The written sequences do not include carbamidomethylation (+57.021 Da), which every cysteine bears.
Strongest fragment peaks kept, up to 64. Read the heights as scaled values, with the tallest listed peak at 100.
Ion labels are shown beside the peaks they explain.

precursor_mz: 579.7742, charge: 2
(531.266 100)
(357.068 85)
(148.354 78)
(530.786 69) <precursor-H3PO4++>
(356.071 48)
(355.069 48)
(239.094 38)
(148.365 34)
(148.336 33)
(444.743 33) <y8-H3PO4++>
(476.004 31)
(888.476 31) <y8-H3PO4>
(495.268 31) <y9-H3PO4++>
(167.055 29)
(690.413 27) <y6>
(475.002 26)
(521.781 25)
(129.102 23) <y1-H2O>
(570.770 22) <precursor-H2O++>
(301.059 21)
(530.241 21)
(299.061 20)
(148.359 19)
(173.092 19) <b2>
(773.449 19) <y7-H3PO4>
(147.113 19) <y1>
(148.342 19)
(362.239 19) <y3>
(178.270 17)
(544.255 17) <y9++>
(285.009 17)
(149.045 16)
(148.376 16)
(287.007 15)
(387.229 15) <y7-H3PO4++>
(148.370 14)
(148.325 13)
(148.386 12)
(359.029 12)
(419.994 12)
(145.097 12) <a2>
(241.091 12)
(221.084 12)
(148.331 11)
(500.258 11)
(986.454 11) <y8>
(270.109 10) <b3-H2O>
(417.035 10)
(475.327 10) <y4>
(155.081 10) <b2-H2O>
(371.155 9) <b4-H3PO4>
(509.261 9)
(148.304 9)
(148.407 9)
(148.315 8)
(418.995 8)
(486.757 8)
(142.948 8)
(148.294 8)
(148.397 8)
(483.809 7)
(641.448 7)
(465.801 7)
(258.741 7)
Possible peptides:
1. ATDT(+79.97)SQLSKK (95%)
2. ATDTS(+79.97)QLSKK (5%)
These differ only in where the modification sits.
Chemical formula: C44H80N13O21P | Precursor error: +0.8 ppm | Matched intensity: 29% | Bonds covered: 6 of 9 | Residues whose order the peaks leave open: D3-T4, S5-Q6, S8-K9

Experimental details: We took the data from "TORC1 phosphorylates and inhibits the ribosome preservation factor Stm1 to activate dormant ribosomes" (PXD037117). The study's record names Saccharomyces cerevisiae and Homo sapiens. Experimental condition: extract: phosphopeptides (Fe(III)-IMAC enrichment). Source instrument: Orbitrap Fusion Lumos.